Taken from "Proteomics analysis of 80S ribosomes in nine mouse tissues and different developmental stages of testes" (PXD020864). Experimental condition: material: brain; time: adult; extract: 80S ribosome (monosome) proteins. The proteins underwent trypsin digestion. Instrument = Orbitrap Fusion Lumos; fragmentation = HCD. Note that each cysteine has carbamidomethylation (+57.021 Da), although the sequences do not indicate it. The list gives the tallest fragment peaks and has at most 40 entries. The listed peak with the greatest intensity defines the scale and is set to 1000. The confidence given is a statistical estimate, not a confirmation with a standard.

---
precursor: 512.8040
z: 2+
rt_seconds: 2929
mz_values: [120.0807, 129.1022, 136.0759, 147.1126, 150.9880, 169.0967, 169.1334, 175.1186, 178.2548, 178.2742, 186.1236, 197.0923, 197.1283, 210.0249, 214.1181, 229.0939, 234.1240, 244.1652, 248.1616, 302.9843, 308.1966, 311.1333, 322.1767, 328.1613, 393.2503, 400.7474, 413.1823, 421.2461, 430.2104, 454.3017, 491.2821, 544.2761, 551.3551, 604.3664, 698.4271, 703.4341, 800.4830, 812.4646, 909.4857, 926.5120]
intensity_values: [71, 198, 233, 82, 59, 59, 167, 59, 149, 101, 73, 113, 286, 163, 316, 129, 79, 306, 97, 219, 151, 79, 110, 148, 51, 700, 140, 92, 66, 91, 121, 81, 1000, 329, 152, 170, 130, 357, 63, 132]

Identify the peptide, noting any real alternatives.
[Gln->pyro-Glu]-QLPVLDKTK
Match confidence: confident, 99%

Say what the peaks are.
400.7474 = y7^2 | 604.3664 = y5 | 197.1283 = a2 | 129.1022 = y1-H2O | 703.4341 = y6 | 800.4830 = y7 | 491.2821 = y4 | 322.1767 = b3 | 248.1616 = y2 | 421.2461 = b4 | 147.1126 = y1 | 393.2503 = a4
Likely co-fragmented peptide: VNNFPPLPK, 2+, precursor 513.29. Ions: 214.1181 = b2 | 244.1652 = y2 | 328.1613 = b3 | 454.3017 = y4 | 551.3551 = y5 | 698.4271 = y6 | 812.4646 = y7 | 926.5120 = y8